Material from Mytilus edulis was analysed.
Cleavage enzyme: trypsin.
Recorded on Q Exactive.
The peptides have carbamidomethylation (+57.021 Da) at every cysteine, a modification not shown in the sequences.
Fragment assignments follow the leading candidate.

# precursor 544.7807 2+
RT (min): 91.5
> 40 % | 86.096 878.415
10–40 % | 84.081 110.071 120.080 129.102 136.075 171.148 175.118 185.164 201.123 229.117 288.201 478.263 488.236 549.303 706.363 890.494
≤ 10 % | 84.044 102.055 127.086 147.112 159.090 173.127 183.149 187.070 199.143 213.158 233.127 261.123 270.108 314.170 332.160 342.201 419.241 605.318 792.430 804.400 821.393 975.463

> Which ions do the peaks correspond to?
y1 +R 175.118 | y2 +I 288.201 | y3 +M 419.241 | y4 +W 605.318 | y5 +T 706.363 | y6 +D 821.393 | y7 +G 878.415 | y8 +P 975.463 | y8^2 488.236 | a2 183.149 | int PGD 270.108 | Imm-L/I 86.096 | Imm-W 159.090

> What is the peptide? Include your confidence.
{"LPGDTWMIR": 0.99}

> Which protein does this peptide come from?
Major vault protein (MEDL_12087, A0A8S3QQT6), residues 1091 to 1099.

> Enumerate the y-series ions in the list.
y1, y2, y3, y4, y5, y6, y7 and y8.